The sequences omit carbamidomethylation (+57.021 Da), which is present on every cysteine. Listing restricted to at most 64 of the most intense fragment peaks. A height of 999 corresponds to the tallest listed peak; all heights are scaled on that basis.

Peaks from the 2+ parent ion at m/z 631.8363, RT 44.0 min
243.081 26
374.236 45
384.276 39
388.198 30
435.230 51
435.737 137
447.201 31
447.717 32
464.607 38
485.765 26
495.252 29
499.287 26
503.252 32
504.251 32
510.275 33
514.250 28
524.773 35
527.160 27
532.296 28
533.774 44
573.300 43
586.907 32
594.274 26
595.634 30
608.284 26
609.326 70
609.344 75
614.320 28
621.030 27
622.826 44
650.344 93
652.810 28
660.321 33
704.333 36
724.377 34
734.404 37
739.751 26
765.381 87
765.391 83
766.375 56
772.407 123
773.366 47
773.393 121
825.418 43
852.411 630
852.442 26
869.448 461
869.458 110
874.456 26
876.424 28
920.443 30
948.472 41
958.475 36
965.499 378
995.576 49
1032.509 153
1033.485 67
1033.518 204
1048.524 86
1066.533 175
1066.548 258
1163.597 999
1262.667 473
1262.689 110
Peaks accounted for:
ion	m/z
y3	374.236
internal PTISD	514.250
y9-H2O++	524.773
y9++	533.774
y10-H2O++	573.300
precursor-H2O++	622.826
y5	650.344
y6	765.381
y7	852.411
y8-NH3	948.472
y8	965.499
y9-H2O	1048.524
y9	1066.548
y10	1163.597
precursor	1262.667
Proposed peptide: VPTISDFENLK (confidence 0.99)
Theoretical neutral mass: 1261.6554 Da
Cleavages seen: 7 of 10
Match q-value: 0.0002
Observed mass: 1261.658 Da

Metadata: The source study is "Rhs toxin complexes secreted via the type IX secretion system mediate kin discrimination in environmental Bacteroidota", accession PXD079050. The sample comes from Chryseobacterium nematophagum. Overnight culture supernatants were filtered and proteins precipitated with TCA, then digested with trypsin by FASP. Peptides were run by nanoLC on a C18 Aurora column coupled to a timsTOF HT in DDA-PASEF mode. Recorded for this sample: material: culture supernatant (secreted proteins); genotype: wild type; time: overnight culture; extract: TCA precipitation. The sample was digested using trypsin. Analysis was carried out on timsTOF HT.